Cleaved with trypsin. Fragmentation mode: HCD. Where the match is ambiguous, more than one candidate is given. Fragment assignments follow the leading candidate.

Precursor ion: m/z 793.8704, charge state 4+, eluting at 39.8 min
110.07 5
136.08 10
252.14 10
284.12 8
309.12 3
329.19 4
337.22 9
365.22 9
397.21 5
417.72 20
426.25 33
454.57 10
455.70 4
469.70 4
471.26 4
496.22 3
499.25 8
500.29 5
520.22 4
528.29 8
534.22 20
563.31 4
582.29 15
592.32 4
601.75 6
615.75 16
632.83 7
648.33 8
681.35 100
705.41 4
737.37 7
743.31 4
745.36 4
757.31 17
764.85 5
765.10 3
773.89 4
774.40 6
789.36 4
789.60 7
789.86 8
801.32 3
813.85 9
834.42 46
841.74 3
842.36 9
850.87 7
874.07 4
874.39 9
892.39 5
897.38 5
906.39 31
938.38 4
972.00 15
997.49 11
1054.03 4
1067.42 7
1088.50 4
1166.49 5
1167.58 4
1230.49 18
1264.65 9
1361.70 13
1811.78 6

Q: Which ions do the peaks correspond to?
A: 681.35 is y13(2+), 834.42 is y8, 426.25 is y4, 906.39 is b17(2+), 417.72 is y8(2+), 534.22 is b10(2+), 1230.49 is b11, 757.31 is b14(2+), 615.75 is b11(2+), 972.00 is y19(2+), 582.29 is PGELGQ internal, 1361.70 is y13, 997.49 is y9, 454.57 is y13(3+), 136.08 is Y immonium, 252.14 is PPG internal, 813.85 is b15(2+), 842.36 is b16(2+), 365.22 is PPGL internal, 1264.65 is y12, 528.29 is PPGLY internal, 499.25 is y9(2+), 284.12 is PGE internal, 648.33 is y19(3+), 632.83 is y12(2+), 1067.42 is b10, 737.37 is y7, 774.40 is y15(2+) M+1, 1811.78 is b17, 897.38 is b17-H2O(2+), 1166.49 is b11-CH4SO, 110.07 is H immonium, 397.21 is PGEL internal, 329.19 is y3, 773.89 is y15(2+), 469.70 is b9(2+), 563.31 is y5, 1167.58 is y11, 938.38 is b9, 1088.50 is b21(2+), 496.22 is b5, 801.32 is b8

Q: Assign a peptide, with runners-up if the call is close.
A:
#1 ATGEHASM(ox)HEYPGELGQPPGLYPSSHPPGR (confidence 99%)

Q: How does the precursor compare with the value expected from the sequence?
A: Computed m/z 793.8690, giving +1.8 ppm error.

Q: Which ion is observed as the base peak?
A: The peak at m/z 681.35 is assigned to y13(2+), which represents the last 13 residues (PPGLYPSSHPPGR), charge 2+.

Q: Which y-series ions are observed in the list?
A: y3, y4, y5, y7, y8, y9, y11, y12, y13, y15 and y19.